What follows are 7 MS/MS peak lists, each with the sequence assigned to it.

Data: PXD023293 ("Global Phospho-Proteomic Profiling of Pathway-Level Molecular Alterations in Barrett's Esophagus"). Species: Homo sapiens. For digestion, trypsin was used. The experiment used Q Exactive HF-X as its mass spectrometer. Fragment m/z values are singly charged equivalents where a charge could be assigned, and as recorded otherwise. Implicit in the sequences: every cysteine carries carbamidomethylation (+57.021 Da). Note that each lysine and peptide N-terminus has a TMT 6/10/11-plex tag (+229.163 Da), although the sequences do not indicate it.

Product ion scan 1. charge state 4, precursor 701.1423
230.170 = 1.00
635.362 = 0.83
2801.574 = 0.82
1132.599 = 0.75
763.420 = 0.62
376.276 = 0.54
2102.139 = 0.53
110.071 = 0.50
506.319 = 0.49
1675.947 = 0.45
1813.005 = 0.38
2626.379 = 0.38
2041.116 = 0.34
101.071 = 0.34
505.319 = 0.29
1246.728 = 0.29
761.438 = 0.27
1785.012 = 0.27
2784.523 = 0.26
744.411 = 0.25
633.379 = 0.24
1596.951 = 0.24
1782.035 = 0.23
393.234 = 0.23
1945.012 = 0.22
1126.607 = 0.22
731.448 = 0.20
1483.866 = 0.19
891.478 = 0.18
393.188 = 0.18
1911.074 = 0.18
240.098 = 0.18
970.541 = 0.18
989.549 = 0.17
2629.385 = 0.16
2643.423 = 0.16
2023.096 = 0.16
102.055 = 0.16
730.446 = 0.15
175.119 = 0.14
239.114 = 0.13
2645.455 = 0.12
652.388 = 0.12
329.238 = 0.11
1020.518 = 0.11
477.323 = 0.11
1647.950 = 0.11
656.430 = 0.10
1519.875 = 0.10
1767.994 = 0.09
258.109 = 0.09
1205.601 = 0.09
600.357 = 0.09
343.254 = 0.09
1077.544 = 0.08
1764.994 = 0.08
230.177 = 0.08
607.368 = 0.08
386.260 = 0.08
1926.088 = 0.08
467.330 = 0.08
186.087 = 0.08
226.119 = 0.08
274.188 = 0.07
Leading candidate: YLEQQEGQLKHLDQQEK
Conf.: 99%
Could also be: n/a
Fragment annotation:
376.276 → y1+ +K
505.319 → y2+ +E
633.379 → y3+ +Q
761.438 → y4+ +Q
989.549 → y6+ +LD
1126.607 → y7+ +H
1483.866 → y8+ +K
1596.951 → y9+ +L
1782.035 → y11+ +GQ
1911.074 → y12+ +E
393.234 → b1+ +Y
506.319 → b2+ +L
635.362 → b3+ +E
763.420 → b4+ +Q
891.478 → b5+ +Q
1020.518 → b6+ +E
1077.544 → b7+ +G
1205.601 → b8+ +Q
1675.947 → b10+ +LK
1813.005 → b11+ +H
1926.088 → b12+ +L
2041.116 → b13+ +D
744.411 → y4-NH3+
1764.994 → y11-NH3+
2023.096 → b13-H2O+
607.368 → a3+
1647.950 → a10+
1785.012 → a11+
186.087 → GQ internal
240.098 → EQ-H2O internal
258.109 → EQ internal
656.430 → GQLK internal
101.071 → imm(Q)
102.055 → imm(E)
110.071 → imm(H)
230.170 → whole tag

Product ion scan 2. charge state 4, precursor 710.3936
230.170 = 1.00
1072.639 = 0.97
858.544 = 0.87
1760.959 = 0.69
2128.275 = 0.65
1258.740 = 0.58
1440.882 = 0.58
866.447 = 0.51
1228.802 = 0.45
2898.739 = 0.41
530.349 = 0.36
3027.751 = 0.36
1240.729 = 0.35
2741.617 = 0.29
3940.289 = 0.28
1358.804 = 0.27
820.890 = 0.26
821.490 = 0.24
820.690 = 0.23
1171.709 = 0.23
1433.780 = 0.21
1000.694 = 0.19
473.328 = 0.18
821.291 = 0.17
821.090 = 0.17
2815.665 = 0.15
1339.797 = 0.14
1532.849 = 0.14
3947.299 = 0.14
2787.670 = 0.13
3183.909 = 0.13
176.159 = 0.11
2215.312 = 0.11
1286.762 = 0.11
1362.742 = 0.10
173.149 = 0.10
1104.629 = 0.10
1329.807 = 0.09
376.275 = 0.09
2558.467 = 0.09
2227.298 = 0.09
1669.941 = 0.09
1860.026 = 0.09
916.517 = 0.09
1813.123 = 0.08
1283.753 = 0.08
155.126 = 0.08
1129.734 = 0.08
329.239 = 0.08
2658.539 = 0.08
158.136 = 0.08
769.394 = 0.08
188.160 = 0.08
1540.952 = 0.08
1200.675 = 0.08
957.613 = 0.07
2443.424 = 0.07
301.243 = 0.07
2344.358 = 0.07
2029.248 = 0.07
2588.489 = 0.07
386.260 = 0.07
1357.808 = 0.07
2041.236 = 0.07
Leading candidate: AGGMATTGKEAVLDVIPTDIHQR
Conf.: 90%
Could also be: n/a
Fragment annotation:
769.394 → y6+
866.447 → y7+ +P
1362.742 → b10+
1433.780 → b11+ +A
1532.849 → b12+ +V
1760.959 → b14+ +LD
1860.026 → b15+ +V
230.170 → whole tag

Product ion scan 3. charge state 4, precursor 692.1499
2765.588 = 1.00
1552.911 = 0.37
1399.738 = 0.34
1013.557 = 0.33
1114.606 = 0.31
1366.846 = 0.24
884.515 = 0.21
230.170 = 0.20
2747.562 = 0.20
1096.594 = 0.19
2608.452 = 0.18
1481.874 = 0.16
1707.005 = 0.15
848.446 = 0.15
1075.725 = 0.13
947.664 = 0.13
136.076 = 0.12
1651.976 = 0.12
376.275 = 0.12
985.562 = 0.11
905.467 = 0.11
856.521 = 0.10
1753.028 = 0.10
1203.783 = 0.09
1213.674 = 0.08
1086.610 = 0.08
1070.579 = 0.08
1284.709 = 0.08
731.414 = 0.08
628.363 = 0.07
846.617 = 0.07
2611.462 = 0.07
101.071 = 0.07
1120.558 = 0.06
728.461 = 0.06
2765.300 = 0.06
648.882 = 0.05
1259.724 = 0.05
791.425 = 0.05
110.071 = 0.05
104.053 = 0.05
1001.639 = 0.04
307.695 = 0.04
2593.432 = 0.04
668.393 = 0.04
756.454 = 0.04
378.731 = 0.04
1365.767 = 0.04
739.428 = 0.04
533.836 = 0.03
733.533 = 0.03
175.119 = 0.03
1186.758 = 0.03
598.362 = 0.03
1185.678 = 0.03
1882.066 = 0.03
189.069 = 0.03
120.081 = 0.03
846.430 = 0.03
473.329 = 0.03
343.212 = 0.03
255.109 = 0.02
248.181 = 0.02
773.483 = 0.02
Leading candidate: RVEAAQETVADYQQTIKK
Conf.: 99%
Could also be: n/a
Fragment annotation:
376.275 → y1+ +K
733.533 → y2+ +K
846.617 → y3+ +I
947.664 → y4+ +T
1075.725 → y5+ +Q
1203.783 → y6+ +Q
1366.846 → y7+ +Y
1481.874 → y8+ +D
1552.911 → y9+ +A
1651.976 → y10+ +V
1753.028 → y11+ +T
1882.066 → y12+ +E
307.695 → b3++ +RVE
343.212 → b4++ +A
756.454 → b5+ +A
378.731 → b5++
884.515 → b6+ +Q
1013.557 → b7+ +E
1114.606 → b8+ +T
1213.674 → b9+ +V
1284.709 → b10+ +A
1399.738 → b11+ +D
1186.758 → y6-NH3+
668.393 → b4-NH3+
739.428 → b5-NH3+
1096.594 → b8-H2O+
728.461 → a5+
856.521 → a6+
985.562 → a7+
1086.610 → a8+
1185.678 → a9+
2765.588 → prec+
101.071 → imm(Q)
136.076 → imm(Y)
230.170 → whole tag

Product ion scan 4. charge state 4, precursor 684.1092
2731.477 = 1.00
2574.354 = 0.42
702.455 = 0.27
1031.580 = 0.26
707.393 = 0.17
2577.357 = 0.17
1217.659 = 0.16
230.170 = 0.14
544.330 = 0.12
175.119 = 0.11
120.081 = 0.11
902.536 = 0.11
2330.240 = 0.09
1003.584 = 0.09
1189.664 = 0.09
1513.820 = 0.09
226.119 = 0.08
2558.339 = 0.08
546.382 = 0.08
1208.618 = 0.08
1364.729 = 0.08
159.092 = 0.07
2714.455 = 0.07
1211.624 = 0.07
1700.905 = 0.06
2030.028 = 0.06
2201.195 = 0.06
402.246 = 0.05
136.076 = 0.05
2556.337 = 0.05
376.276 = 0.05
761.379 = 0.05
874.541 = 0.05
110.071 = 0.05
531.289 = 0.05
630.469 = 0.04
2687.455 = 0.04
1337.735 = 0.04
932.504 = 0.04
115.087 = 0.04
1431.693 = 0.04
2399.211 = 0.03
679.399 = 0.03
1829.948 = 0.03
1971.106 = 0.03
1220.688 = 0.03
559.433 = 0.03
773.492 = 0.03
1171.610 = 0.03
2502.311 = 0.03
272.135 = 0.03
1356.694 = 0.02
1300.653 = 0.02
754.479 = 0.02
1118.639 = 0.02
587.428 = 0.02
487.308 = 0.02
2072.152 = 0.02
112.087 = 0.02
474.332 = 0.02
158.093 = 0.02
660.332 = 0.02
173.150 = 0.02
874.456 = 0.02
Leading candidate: TGVGYPQLSAVMECADAAHGLK
Conf.: 90%
Could also be: n/a
Fragment annotation:
376.276 → y1+ +K
546.382 → y3+ +GL
754.479 → y5+ +AH
1171.610 → y9+
1300.653 → y10+ +E
1431.693 → y11+ +M
487.308 → b3+ +TGV
544.330 → b4+ +G
707.393 → b5+ +Y
932.504 → b7+ +PQ
679.399 → a5+
110.071 → imm(H)
136.076 → imm(Y)
230.170 → whole tag

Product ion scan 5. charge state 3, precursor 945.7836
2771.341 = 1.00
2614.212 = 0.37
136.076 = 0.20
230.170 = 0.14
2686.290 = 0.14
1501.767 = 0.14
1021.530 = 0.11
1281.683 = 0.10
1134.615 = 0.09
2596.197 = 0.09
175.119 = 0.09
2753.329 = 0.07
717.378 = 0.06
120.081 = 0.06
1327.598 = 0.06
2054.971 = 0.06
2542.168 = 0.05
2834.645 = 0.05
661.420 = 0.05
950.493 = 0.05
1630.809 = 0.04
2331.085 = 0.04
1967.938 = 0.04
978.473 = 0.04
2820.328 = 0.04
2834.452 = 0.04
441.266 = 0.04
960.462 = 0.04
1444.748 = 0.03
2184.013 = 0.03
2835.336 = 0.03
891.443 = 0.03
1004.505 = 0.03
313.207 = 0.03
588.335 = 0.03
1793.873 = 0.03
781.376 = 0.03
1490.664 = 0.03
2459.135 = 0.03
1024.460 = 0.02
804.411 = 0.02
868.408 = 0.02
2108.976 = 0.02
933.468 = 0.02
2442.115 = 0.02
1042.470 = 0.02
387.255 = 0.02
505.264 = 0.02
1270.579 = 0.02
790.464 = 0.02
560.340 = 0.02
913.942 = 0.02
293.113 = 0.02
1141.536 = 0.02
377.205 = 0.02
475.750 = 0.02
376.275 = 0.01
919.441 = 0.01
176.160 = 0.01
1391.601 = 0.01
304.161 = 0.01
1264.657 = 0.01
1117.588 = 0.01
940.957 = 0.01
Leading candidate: M(ox)QFESSSYEGYFLACEKER
Conf.: 99%
Could also be: n/a
Fragment annotation:
175.119 → y1+ +R
304.161 → y2+ +E
661.420 → y3+ +K
790.464 → y4+ +E
950.493 → y5+ +C
475.750 → y5++
1021.530 → y6+ +A
1134.615 → y7+ +L
1281.683 → y8+ +F
1444.748 → y9+ +Y
1501.767 → y10+ +G
1630.809 → y11+ +E
1793.873 → y12+ +Y
940.957 → y13++ +S
1967.938 → y14+ +S
2054.971 → y15+ +S
2184.013 → y16+ +E
2331.085 → y17+ +F
2459.135 → y18+ +Q
377.205 → b1+ +M(ox)
505.264 → b2+ +Q
781.376 → b4+ +FE
868.408 → b5+ +S
1042.470 → b7+ +SS
1391.601 → b10+ +YEG
933.468 → y5-NH3+
1004.505 → y6-NH3+
1117.588 → y7-NH3+
1264.657 → y8-NH3+
2442.115 → y18-NH3+
441.266 → b2-CH4SO+
588.335 → b3-CH4SO+
717.378 → b4-CH4SO+
804.411 → b5-CH4SO+
891.443 → b6-CH4SO+
978.473 → b7-CH4SO+
1024.460 → b7-H2O+
1141.536 → b8-CH4SO+
1270.579 → b9-CH4SO+
1327.598 → b10-CH4SO+
1490.664 → b11-CH4SO+
2835.336 → prec+
120.081 → imm(F)
136.076 → imm(Y)
230.170 → whole tag

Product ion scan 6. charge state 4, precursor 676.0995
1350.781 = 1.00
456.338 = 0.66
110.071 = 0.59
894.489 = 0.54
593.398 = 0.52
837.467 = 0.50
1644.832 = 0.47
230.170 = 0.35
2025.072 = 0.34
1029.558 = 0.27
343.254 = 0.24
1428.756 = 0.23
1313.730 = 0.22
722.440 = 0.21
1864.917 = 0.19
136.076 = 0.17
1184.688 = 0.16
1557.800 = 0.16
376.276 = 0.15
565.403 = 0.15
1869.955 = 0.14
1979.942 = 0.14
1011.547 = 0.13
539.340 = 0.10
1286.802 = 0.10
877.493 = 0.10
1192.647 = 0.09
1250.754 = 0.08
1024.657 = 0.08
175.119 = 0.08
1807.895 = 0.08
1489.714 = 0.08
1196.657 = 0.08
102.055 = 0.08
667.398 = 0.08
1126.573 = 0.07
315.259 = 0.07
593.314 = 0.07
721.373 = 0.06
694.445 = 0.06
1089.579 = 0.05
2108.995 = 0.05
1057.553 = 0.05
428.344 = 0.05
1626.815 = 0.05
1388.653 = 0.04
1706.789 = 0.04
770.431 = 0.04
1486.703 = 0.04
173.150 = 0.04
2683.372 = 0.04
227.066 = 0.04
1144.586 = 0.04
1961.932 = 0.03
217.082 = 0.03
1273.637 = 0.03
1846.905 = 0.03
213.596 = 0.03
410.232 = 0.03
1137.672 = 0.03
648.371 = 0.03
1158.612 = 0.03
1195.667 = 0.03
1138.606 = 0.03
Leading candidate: IIHEDGYSEDECKQYK
Conf.: 99%
Could also be: n/a
Fragment annotation:
376.276 → y1+ +K
539.340 → y2+ +Y
667.398 → y3+ +Q
1024.657 → y4+ +K
1184.688 → y5+ +C
1313.730 → y6+ +E
1428.756 → y7+ +D
1557.800 → y8+ +E
1644.832 → y9+ +S
1807.895 → y10+ +Y
1864.917 → y11+ +G
1979.942 → y12+ +D
2108.995 → y13+ +E
343.254 → b1+ +I
456.338 → b2+ +I
593.398 → b3+ +H
722.440 → b4+ +E
837.467 → b5+ +D
894.489 → b6+ +G
1057.553 → b7+ +Y
1144.586 → b8+ +S
1273.637 → b9+ +E
1388.653 → b10+ +D
1626.815 → y9-H2O+
1846.905 → y11-H2O+
1961.932 → y12-H2O+
410.232 → b5-H2O++
1126.573 → b8-H2O+
315.259 → a1+
428.344 → a2+
565.403 → a3+
694.445 → a4+
1029.558 → a7+
217.082 → SE internal
102.055 → imm(E)
110.071 → imm(H)
136.076 → imm(Y)
230.170 → whole tag

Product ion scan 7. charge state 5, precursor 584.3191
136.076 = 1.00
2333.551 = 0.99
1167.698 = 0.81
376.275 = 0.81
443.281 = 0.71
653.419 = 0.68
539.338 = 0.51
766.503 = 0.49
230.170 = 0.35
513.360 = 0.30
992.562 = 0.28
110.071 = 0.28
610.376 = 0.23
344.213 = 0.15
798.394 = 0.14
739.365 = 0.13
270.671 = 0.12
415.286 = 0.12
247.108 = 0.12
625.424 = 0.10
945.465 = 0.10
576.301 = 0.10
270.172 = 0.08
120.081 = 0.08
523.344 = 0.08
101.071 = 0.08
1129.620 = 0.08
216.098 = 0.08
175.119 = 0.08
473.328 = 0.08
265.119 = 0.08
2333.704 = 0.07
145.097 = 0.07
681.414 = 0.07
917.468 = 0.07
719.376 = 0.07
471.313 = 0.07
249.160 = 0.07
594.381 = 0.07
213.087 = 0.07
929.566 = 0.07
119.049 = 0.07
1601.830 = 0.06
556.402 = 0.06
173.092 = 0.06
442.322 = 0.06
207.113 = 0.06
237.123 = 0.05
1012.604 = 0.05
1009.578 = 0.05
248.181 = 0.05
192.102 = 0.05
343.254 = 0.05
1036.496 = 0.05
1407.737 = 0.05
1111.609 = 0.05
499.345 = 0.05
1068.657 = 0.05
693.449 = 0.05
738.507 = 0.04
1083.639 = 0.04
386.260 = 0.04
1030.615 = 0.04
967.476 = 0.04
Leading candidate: NVPILYTASQACLQHPDVAAYK
Conf.: 99%
Could also be: n/a
Fragment annotation:
376.275 → y1+ +K
539.338 → y2+ +Y
270.172 → y2++
610.376 → y3+ +A
681.414 → y4+ +A
992.562 → y7+ +PDV
1129.620 → y8+ +H
1601.830 → y12+
344.213 → b1+ +N
443.281 → b2+ +V
653.419 → b4+ +PI
766.503 → b5+ +L
929.566 → b6+ +Y
1030.615 → b7+ +T
1111.609 → y8-H2O+
1012.604 → b7-H2O+
1083.639 → b8-H2O+
415.286 → a2+
625.424 → a4+
738.507 → a5+
145.097 → TA-CO internal
173.092 → TA internal
213.087 → PD internal
216.098 → SQ internal
237.123 → YT-CO internal
247.108 → YT-H2O internal
265.119 → YT internal
101.071 → imm(Q)
110.071 → imm(H)
136.076 → imm(Y)
230.170 → whole tag